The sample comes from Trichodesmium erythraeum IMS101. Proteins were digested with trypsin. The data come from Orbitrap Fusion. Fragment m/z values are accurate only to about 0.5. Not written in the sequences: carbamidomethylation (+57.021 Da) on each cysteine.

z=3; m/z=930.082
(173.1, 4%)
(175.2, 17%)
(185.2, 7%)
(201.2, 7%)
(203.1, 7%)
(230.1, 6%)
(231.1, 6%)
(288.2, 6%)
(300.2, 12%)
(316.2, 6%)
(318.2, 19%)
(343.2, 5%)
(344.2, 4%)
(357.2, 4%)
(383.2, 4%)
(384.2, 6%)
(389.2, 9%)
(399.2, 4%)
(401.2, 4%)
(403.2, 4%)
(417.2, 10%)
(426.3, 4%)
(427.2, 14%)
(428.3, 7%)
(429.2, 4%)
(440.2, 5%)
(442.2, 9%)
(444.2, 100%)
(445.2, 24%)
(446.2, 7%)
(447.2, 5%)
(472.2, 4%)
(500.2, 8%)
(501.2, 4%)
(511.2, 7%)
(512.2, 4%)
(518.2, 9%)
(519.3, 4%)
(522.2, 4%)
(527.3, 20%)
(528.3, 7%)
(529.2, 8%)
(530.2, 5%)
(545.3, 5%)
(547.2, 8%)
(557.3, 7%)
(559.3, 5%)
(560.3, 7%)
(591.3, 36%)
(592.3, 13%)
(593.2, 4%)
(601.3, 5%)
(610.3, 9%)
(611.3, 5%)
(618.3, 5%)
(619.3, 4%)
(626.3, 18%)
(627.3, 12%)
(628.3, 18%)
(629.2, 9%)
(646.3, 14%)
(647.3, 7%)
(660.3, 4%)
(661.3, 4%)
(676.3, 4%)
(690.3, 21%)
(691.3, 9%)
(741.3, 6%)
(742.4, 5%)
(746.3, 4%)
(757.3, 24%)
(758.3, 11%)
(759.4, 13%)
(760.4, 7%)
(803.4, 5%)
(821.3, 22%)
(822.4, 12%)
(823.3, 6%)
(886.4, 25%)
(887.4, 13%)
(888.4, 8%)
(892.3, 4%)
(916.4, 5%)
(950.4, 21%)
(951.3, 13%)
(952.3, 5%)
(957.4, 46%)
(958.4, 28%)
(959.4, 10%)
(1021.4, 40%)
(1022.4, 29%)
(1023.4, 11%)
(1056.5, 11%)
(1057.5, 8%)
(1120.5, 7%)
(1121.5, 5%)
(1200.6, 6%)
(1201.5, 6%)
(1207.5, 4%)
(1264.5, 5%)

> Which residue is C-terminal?
Arginine, R.

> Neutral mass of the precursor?
First m/z − 1.00728, then × 3: 2787.224 Da.

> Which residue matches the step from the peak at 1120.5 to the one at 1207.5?
The interval measures 87.0 and matches serine (S), residue mass 87.0.

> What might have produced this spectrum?
TTDVTGAIESFTADDGSVAEMVM[+15.9949]PGDR
Reliability: firm, 99%

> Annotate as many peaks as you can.
444.2 = y4; 957.4 = b10-H2O; 1021.4 = y9; 591.3 = y5; 1022.4 = y9 iso1; 958.4 = b10-H2O iso1; 445.2 = y4 iso1; 821.3 = y7; 950.4 = y8; 690.3 = y6; 318.2 = b3; 628.3 = b7-H2O; 175.2 = y1; 427.2 = y4-NH3; 646.3 = b7; 592.3 = y5 iso1; 759.4 = b8; 951.3 = y8 iso1; 822.4 = y7 iso1; 300.2 = b3-H2O; 417.2 = b4; 691.3 = y6 iso1; 389.2 = a4; 629.2 = b7-H2O iso1; 518.2 = b5; 500.2 = b5-H2O; 557.3 = b6-H2O; 647.3 = b7 iso1; 511.2 = y9(2+); 185.2 = b2-H2O; 1120.5 = y10; 203.1 = b2; 760.4 = b8 iso1; 741.3 = b8-H2O; 1121.5 = y10 iso1; 1264.5 = y12; 803.4 = y7-H2O; 399.2 = b4-H2O; 1207.5 = y11; 426.3 = y4-H2O

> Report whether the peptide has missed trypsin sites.
None were missed.

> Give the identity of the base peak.
The peak at m/z 444.2 is y4: the last 4 residues (PGDR), charge 1+.